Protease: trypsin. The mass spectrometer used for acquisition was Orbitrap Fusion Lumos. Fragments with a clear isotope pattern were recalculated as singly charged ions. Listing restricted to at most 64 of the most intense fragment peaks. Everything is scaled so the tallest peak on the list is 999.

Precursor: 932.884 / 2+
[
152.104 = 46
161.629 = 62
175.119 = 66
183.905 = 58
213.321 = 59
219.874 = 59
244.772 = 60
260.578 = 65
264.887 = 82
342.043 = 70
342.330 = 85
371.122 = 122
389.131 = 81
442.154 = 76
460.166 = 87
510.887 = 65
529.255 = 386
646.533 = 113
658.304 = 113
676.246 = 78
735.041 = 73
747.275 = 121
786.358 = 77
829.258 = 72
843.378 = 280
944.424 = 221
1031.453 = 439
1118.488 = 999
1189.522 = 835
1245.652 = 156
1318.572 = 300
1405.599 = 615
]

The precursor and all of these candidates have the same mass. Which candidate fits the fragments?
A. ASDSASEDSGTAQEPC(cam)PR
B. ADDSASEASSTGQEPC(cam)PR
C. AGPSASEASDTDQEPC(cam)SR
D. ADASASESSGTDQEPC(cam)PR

B
The b and y ions that match come to 4 for A, 15 for B, 1 for C and 4 for D.

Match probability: 0.99
Fragment matches:
1118.488 → y10
1189.522 → y11
1405.599 → y13
1031.453 → y9
529.255 → y4
1318.572 → y12
843.378 → y7
944.424 → y8
371.122 → b4-18
747.275 → b8
658.304 → y5
460.166 → b5
389.131 → b4
676.246 → b7
786.358 → y6
442.154 → b5-18
175.119 → y1